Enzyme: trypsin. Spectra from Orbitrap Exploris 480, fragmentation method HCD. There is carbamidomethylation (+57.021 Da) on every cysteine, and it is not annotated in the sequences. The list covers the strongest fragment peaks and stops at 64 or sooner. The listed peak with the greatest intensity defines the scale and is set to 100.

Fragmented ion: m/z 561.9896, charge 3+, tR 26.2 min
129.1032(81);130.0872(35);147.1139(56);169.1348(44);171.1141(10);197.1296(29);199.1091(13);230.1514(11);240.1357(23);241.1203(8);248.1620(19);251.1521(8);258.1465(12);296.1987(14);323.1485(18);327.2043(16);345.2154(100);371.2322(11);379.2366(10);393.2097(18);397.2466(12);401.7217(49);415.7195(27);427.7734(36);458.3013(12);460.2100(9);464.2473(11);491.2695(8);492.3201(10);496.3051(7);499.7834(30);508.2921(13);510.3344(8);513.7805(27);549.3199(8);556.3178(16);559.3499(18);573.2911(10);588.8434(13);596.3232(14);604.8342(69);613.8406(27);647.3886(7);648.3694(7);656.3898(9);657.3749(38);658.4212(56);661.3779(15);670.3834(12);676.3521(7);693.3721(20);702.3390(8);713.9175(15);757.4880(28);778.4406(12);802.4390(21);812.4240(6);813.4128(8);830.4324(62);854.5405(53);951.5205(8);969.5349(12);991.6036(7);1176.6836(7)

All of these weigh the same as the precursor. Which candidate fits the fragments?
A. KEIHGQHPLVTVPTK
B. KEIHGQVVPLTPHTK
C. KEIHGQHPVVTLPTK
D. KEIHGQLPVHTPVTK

Answer: C
Counting the matched b and y ions gives 21 for A, 13 for B, 26 for C and 13 for D.

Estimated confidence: very strong, 99%
Annotation: {"y3": 345.2154, "y1-H2O": 129.1032, "b11-H2O++": 604.8342, "b7": 830.4324, "y6": 658.4212, "y1": 147.1139, "y8": 854.5405, "int(PV-CO)": 169.1348, "y12++": 657.3749, "y8++": 427.7734, "y1-NH3": 130.0872, "int(PV)": 197.1296, "y7": 757.4880, "b9++": 513.7805, "b7++": 415.7195, "b11++": 613.8406, "b2-H2O": 240.1357, "a7": 802.4390, "b6": 693.3721, "y2": 248.1620, "y5": 559.3499, "int(HGQ)": 323.1485, "prec-NH3+++": 556.3178, "y3-H2O": 327.2043, "y13++": 713.9175, "b12-H2O++": 661.3779, "int(PVV)": 296.1987, "b4": 508.2921, "int(PT)": 199.1091, "y11++": 588.8434, "y4": 458.3013, "b2": 258.1465, "b12++": 670.3834, "y14++": 778.4406, "int(PVVT)": 397.2466, "b8++": 464.2473, "a2": 230.1514, "b3": 371.2322, "int(PT-CO)": 171.1141, "int(HGQH)": 460.2100, "b4-NH3": 491.2695, "int(IH)": 251.1521, "int(PVVTL)": 510.3344, "b2-NH3": 241.1203, "b7-NH3": 813.4128, "y12-H2O++": 648.3694, "y11": 1176.6836, "y9++": 496.3051, "y9": 991.6036, "b6-NH3": 676.3521, "b7-H2O": 812.4240}